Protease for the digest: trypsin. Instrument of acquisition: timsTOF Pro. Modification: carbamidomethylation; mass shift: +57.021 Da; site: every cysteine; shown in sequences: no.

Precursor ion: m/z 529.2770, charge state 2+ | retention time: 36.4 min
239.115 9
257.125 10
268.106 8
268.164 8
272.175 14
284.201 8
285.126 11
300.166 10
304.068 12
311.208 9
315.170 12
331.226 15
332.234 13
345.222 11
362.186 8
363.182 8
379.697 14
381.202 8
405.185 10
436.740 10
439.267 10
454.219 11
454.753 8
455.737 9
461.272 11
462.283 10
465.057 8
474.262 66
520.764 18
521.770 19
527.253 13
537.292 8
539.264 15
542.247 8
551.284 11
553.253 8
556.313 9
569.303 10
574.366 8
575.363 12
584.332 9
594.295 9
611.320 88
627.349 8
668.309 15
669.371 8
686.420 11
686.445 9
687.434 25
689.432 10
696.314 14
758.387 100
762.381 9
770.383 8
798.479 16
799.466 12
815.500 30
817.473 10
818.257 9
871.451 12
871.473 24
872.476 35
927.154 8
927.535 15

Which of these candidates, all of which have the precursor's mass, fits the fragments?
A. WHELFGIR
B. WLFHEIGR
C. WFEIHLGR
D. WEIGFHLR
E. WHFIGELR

B, i.e. WLFHEIGR. Number of matched b and y ions: 2 for A, 7 for B, 2 for C, 1 for D and 2 for E.

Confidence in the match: very high
Assignments: 272.18 a2+, 300.17 b2+, 345.22 y3+, 379.70 y6++, 474.26 y4+, 520.76 precursor-NH3++, 527.25 int(LFHE), 594.30 y5-NH3+, 611.32 y5+, 758.39 y6+, 871.47 y7+